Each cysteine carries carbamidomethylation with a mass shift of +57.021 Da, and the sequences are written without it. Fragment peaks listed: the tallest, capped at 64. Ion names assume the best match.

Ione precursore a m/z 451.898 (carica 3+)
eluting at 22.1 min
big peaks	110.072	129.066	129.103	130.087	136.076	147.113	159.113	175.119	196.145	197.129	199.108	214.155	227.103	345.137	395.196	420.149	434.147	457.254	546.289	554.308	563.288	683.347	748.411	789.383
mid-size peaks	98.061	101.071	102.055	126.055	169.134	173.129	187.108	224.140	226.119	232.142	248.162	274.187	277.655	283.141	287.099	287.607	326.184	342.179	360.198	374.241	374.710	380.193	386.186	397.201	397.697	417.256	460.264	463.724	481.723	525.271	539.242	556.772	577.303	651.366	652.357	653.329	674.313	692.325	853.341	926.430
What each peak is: 147.113 y1 +K, 374.241 y3 +NL, 546.289 y5 +GD, 683.347 y6 +H, 342.179 y6++, 926.430 y8 +DQ, 463.724 y8++, 556.772 y10++ +SV, 129.103 y1-H2O, 130.087 y1-NH3, 397.201 y7-H2O++, 397.697 y7-NH3++, 224.140 b2-H2O, 525.271 b5-H2O, 653.329 b6-H2O, 481.723 b9-H2O++, 101.071 a1, 214.155 a2, 287.099 internal-GDN, 110.072 Imm-H
Peptide: QISVDQHGDNLK - 99%
Share of listed intensity explained: 28%; Cleavages seen: 6 of 11; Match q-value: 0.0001; Organism: Homo sapiens; Precursor neutral mass: 1352.672 Da

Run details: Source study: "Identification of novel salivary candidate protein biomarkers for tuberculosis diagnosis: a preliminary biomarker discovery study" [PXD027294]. The biological source of the sample is Homo sapiens. Salivary proteins methanol/chloroform precipitated, FASP trypsin digestion, C18 desalting; nanoLC C18 (60 min 6-40% acetonitrile gradient) on Q Exactive Orbitrap, top-10 data-dependent acquisition, positive mode. Sample conditions: material: saliva. Cleavage enzyme: trypsin. MS instrument: Q Exactive | fragmentation: HCD.